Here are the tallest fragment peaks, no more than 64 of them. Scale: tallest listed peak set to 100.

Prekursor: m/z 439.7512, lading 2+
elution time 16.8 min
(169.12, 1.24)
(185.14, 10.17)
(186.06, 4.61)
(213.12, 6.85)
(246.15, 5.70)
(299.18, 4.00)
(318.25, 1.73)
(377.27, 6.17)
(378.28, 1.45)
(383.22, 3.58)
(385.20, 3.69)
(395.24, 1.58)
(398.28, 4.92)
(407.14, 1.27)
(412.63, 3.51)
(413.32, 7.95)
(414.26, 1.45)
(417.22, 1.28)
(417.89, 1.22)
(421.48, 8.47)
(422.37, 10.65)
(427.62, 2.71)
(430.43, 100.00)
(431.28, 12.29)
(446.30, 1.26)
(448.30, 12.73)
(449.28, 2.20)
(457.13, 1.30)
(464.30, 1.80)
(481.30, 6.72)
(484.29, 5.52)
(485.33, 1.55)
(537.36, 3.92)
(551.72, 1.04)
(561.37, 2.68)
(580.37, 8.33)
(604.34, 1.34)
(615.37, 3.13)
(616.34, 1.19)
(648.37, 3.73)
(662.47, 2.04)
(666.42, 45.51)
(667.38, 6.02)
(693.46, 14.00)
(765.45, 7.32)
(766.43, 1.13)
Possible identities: {"IVEDFKK": "65%", "LVEDFKK": "30%"}
I/L variants: identical fragment masses.
Ion assignments for the first candidate:
a2 185.14
b2 213.12
y6++ 383.22
y3 422.37
prec-H2O++ 430.43
y4 537.36
b5 604.34
y5-H2O 648.37
y5 666.42
y5 13C 667.38
y6 765.45
y6 13C 766.43

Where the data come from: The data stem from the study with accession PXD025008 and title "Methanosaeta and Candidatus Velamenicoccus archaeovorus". Experimental condition: run type: fraction series; organism: Methanosaeta and Candidatus Velamenicoccus archaeovorus (enrichment culture); material: cells; medium: methanogenic medium with limonene as carbon source; fraction: gel slice 02. Digested with trypsin. Acquisition details: instrument LTQ Orbitrap Velos, fragmentation CID. Fragment m/z values are accurate only to about 0.5.